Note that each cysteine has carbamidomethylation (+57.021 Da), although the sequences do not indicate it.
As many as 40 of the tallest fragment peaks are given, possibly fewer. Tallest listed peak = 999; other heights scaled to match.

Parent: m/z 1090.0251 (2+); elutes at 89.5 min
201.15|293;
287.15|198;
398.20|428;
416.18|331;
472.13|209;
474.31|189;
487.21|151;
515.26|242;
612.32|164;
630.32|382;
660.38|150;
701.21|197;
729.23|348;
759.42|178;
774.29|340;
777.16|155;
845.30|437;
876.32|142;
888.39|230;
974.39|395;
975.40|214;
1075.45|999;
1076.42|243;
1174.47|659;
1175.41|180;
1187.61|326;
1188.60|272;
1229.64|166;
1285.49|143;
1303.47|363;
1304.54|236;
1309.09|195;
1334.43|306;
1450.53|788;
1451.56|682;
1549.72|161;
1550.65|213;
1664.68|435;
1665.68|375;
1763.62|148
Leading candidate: SAGAEVDVFEVTEANADDVLK (confidence 0.99)
Modifications: none
Chemical formula: C93H147N23O37
Calculated mass: 2178.0328 Da
Cleavages seen: 13 of 20
Taxon: Filifactor alocis
Labelled peaks: 1075.45 (y10) | 1450.53 (y13) | 1451.56 (y13 iso1) | 1174.47 (y11) | 845.30 (y8) | 1664.68 (y15) | 398.20 (b5-H2O) | 974.39 (y9) | 630.32 (b7) | 1665.68 (y15 iso1) | 1303.47 (y12) | 729.23 (b8) | 774.29 (y7) | 416.18 (b5) | 1334.43 (b13) | 1076.42 (y10 iso1) | 515.26 (b6) | 1304.54 (y12 iso1) | 975.40 (y9 iso1) | 287.15 (b4) | 701.21 (a8) | 474.31 (y4) | 1175.41 (y11 iso1) | 1549.72 (y14) | 487.21 (a6) | 660.38 (y6) | 1763.62 (y16) | 1285.49 (y12-H2O) | 876.32 (b9)

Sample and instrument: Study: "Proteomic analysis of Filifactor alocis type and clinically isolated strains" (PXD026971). Organism of origin: Filifactor alocis. Plate-grown cells (FAA, anaerobic, 3 days) suspended in PBS, digested with PreOmics iST kit; nano-LC C18 (EASY-Spray) 110 min gradient, Orbitrap Fusion DDA, HCD ion trap MS/MS; pooled reference sample for Progenesis label-free quantification. Experimental condition: material: cells; medium: fastidious anaerobe agar; time: 3 days; extract: tryptic digest (PreOmics iST). Peptides were generated by digestion with trypsin. Fragmentation by HCD; spectra measured on Orbitrap Fusion. Fragment m/z values are accurate only to about 0.5.